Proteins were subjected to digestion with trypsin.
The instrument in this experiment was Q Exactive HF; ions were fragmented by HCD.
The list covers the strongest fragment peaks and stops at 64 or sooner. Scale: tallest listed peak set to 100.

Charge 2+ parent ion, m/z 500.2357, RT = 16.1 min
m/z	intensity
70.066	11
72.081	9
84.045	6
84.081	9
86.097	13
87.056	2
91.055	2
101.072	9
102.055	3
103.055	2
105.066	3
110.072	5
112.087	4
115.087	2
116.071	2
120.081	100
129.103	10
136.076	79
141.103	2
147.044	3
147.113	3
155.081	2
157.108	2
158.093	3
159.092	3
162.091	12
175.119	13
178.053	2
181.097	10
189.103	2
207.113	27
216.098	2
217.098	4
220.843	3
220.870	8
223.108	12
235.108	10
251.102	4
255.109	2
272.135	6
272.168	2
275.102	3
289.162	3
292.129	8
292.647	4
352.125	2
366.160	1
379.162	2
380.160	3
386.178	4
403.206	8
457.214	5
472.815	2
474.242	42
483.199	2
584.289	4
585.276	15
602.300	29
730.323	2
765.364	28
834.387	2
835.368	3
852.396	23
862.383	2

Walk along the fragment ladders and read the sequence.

The precursor is at m/z 500.2357, its charge is 2+, and its neutral mass is 998.457 Da.

y ions in order from the C-terminus, measured from water plus a proton (19.018):
y1 175.119: +156.101 = R
y2 289.162: +114.043 = N
y3 403.206: +114.044 = N
y4 474.242: +71.036 = A
y5 602.300: +128.058 = Q
y6 765.364: +163.064 = Y
y7 852.396: +87.032 = S
Last y -> MH+ (whole peptide): 147.07 = F

The peptide assignment is FSYQANNR, for which the calculated mass is 998.457 Da.

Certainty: firm
Annotated peaks: 175.12 is y1, 289.16 is y2, 403.21 is y3, 474.24 is y4, 602.30 is y5, 765.36 is y6, 852.40 is y7, 235.11 is b2, 157.11 is y1-H2O, 158.09 is y1-NH3, 272.14 is y2-NH3, 386.18 is y3-NH3, 457.21 is y4-NH3, 585.28 is y5-NH3, 834.39 is y7-H2O, 835.37 is y7-NH3, 217.10 is b2-H2O, 380.16 is b3-H2O, 207.11 is a2, 223.11 is internal-SY-CO, 251.10 is internal-SY, 292.13 is internal-YQ, 379.16 is internal-SYQ, 84.05 is imm Q-NH3, 87.06 is imm N, 101.07 is imm Q, 112.09 is imm R-NH3, 120.08 is imm F, 136.08 is imm Y